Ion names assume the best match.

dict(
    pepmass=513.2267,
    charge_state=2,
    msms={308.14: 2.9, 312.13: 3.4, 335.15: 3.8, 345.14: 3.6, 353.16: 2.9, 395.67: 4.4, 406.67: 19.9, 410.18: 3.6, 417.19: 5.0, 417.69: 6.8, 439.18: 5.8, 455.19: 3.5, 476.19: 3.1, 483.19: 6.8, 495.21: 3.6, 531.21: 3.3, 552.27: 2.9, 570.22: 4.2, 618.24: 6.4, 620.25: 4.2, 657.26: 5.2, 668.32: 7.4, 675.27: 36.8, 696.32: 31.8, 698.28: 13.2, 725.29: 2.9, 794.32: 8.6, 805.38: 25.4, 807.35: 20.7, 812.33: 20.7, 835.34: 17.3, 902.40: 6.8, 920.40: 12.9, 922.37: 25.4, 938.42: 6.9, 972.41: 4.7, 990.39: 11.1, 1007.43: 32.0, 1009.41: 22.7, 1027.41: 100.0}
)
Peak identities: 531.21 y6, 618.24 y7, 675.27 y8, 812.33 y9, 406.67 y9 2+, 552.27 b6, 696.32 b8, 417.19 b9 2+, 920.40 b10, 312.13 y3-H2O, 657.26 y8-H2O, 794.32 y9-H2O, 902.40 b10-H2O, 668.32 a8
Peptide call: GRHGSGSGHSS
Match probability: 99%
Molecular formula: C38H60N18O16; Monoisotopic mass: 1024.4435 Da; Intensity explained: 33%; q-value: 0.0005; Protein match: Hornerin (HRNR, Q86YZ3); Organism: Homo sapiens; Order not fixed by the main ion series: G1-R2, S7-G8

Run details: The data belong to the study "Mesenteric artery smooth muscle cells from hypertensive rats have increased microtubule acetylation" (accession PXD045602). Taxon: Rattus norvegicus. Recorded for this sample: material: mesenteric artery; extract: anti-acetylated tubulin immunoprecipitation, trypsin and Glu-C digest. The protease used was trypsin. Recorded on timsTOF Pro. Multiply charged fragments may be listed at their singly charged m/z, since the data were charge-deconvoluted.